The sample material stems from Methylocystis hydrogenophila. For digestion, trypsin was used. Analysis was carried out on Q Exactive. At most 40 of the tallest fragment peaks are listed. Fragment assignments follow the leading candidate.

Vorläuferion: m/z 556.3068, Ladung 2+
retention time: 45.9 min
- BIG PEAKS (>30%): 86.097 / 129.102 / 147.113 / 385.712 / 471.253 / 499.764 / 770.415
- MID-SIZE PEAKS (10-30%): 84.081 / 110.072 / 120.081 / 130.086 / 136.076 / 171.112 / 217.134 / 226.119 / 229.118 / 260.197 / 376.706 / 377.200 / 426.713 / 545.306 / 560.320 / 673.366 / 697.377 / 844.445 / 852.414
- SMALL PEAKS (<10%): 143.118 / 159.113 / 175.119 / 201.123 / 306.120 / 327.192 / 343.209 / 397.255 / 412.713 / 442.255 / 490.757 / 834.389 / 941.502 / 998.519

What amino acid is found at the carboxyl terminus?
Lysine, i.e. K.

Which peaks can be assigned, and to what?
147.113 (y1), 260.197 (y2), 397.255 (y3), 560.320 (y4), 697.377 (y5), 844.445 (y6), 941.502 (y7), 471.253 (y7^2), 998.519 (y8), 499.764 (y8^2), 171.112 (b2), 852.414 (b7), 426.713 (b7^2), 129.102 (y1-H2O), 130.086 (y1-NH3), 143.118 (a2), 84.081 (Imm-K-NH3), 86.097 (Imm-L/I), 110.072 (Imm-H), 120.081 (Imm-F), 136.076 (Imm-Y)

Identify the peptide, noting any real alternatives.
1) LGPFHYHLK, probability 99%